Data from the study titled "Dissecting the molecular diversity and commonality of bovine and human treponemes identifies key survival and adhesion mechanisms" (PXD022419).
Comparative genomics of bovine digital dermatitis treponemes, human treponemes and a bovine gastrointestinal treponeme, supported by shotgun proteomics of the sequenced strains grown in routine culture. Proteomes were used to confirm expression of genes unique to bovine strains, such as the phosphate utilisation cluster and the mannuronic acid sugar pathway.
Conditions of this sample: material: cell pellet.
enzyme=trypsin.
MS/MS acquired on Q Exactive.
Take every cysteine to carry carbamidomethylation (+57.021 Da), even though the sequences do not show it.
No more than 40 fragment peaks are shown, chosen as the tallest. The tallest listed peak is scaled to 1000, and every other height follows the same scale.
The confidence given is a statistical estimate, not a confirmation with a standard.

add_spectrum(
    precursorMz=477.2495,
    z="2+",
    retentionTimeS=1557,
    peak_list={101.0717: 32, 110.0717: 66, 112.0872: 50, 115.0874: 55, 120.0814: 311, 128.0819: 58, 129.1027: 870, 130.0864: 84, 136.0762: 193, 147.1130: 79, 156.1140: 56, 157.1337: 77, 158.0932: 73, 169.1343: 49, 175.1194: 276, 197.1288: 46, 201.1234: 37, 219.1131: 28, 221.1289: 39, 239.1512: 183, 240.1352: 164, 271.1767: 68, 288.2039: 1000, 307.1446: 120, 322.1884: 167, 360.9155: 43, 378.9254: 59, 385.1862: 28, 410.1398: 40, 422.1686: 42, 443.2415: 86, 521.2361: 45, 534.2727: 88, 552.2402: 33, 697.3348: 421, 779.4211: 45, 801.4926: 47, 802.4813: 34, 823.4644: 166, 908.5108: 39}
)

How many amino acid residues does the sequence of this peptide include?
Length: 7 residues.

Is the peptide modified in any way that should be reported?
No modification to report.

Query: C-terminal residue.
Arginine [R].

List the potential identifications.
QKYMDLR
Match confidence: 95%

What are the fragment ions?
175.1194 is y1, 288.2039 is y2, 534.2727 is y4, 697.3348 is y5, 158.0932 is y1-NH3, 271.1767 is y2-NH3, 239.1512 is b2-H2O, 240.1352 is b2-NH3, 101.0717 is a1, 410.1398 is internal YMD, 112.0872 is immonium R-NH3, 136.0762 is immonium Y

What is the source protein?
Large ribosomal subunit protein uL29 (rpmC, A0A0B7GXN8, Treponema phagedenis), residues 23 to 29; the same sequence is also encoded elsewhere (other genes: 2).

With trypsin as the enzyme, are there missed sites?
Cleavage did not occur after K2; the total is 1.

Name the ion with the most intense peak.
m/z 288.2039, ion y2, the last 2 residues (LR), charge 1+.

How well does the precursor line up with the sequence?
The calculated m/z equals 477.2473; accordingly, the error equals +4.6 ppm.